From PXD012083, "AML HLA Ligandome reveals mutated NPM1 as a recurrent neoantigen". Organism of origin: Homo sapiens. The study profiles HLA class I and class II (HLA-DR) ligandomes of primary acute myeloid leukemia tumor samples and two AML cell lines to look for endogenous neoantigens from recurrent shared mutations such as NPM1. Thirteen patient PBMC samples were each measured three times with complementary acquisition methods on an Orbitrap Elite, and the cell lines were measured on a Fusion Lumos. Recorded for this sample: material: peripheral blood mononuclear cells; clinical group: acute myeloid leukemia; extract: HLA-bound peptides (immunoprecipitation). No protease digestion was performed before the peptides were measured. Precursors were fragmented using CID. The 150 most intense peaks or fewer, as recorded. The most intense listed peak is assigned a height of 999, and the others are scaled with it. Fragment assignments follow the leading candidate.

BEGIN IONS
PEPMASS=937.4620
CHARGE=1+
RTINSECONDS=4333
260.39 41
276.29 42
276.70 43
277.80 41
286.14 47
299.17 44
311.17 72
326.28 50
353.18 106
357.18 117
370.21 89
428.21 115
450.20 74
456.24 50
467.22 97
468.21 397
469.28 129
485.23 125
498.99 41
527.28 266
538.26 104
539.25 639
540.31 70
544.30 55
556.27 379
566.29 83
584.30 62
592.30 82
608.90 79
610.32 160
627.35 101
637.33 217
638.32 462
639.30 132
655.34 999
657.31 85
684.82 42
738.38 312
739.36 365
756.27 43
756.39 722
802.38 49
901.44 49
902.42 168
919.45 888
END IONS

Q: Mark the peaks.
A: 639.30 -> y6 | 738.38 -> y7 +V | 299.17 -> b3 +QAV | 370.21 -> b4 +A | 485.23 -> b5 +D | 556.27 -> b6 +A | 655.34 -> b7 +V | 756.39 -> b8 +T | 353.18 -> b4-NH3 | 467.22 -> b5-H2O | 468.21 -> b5-NH3 | 538.26 -> b6-H2O | 539.25 -> b6-NH3 | 637.33 -> b7-H2O | 638.32 -> b7-NH3 | 739.36 -> b8-NH3 | 627.35 -> a7 | 919.45 -> parent-H2O | 286.14 -> internal VAD | 357.18 -> internal AVAD

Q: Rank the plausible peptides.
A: QAVADAVTY (confidence 99%)

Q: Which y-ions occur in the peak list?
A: y6 and y7.

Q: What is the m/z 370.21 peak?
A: What appears at m/z 370.21 is b4, namely the first 4 residues (QAVA), charge 1+.

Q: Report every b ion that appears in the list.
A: b3, b4, b5, b6, b7 and b8.